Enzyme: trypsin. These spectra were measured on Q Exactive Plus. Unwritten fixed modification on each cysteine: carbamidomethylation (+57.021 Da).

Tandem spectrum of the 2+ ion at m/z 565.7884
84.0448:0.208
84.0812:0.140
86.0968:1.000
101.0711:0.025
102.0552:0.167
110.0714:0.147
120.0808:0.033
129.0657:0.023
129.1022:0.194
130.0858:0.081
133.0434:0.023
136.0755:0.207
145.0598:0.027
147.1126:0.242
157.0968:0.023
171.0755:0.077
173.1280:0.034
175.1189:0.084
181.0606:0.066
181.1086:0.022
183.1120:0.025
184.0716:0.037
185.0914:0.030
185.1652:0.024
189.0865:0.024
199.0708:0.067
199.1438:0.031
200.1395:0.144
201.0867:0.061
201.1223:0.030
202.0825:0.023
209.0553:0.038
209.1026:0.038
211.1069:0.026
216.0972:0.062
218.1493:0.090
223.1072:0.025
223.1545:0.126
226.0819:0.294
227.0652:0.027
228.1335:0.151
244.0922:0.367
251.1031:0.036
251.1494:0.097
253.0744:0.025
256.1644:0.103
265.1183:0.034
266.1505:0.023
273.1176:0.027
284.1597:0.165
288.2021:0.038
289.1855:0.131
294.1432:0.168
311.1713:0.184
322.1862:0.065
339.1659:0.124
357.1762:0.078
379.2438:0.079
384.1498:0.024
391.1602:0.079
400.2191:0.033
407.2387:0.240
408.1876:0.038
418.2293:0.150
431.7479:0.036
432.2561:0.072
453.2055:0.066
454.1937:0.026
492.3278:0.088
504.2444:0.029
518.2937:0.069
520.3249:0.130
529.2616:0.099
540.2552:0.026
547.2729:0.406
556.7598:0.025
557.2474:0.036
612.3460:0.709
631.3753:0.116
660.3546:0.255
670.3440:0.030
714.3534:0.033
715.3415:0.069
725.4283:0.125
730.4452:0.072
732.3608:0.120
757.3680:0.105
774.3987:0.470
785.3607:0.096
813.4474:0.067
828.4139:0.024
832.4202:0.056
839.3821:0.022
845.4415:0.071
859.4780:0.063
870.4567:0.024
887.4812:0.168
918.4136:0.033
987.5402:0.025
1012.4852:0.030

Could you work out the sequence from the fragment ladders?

The precursor is at m/z 565.7884, its charge is 2+, and its neutral mass is 1129.562 Da.

Series: y; read from: C-terminus; start: water plus a proton (19.018):
y1 147.1126: +128.0948 = K
y2 218.1493: +71.0367 = A
y3 289.1855: +71.0362 = A
y4 418.2293: +129.0438 = E
y5 547.2729: +129.0436 = E
y6 660.3546: +113.0817 = L/I
y7 774.3987: +114.0441 = N
y8 887.4812: +113.0825 = L/I
From the last y ion up to MH+: 243.09 = possibly D + Q, or E + N, or G + W

For the b series, read from the N-terminus and start from a proton (1.007):
b2 244.0922: +243.0849 = possibly D + Q, or E + N, or G + W
b3 357.1762: +113.0840 = L/I

That gives [243.0849 Da]LNLEEAAK; these steps do not settle the rest. L is written for L/I.

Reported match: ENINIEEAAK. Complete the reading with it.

243.0849: EN, 243.086 by calculation
Whole peptide: calculated 1129.562 Da, measured 1129.562.

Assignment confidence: 0.99
Peak annotations: y1 +K (147.1126), y2 +A (218.1493), y3 +A (289.1855), y4 +E (418.2293), y5 +E (547.2729), y6 +I (660.3546), y7 +N (774.3987), y8 +I (887.4812), b2 +EN (244.0922), b3 +I (357.1762), y1-H2O (129.1022), y1-NH3 (130.0858), y2-H2O (200.1395), y2-NH3 (201.1223), y4-H2O (400.2191), y5-H2O (529.2616), y7-NH3 (757.3680), y8-NH3 (870.4567), b2-H2O (226.0819), b2-NH3 (227.0652), b3-H2O (339.1659), b4-H2O (453.2055), b4-NH3 (454.1937), a1 (102.0552), a2 (216.0972), internal-EA (201.0867), internal-NI (228.1335), immonium E-H2O (84.0448), immonium K-NH3 (84.0812), immonium L/I (86.0968)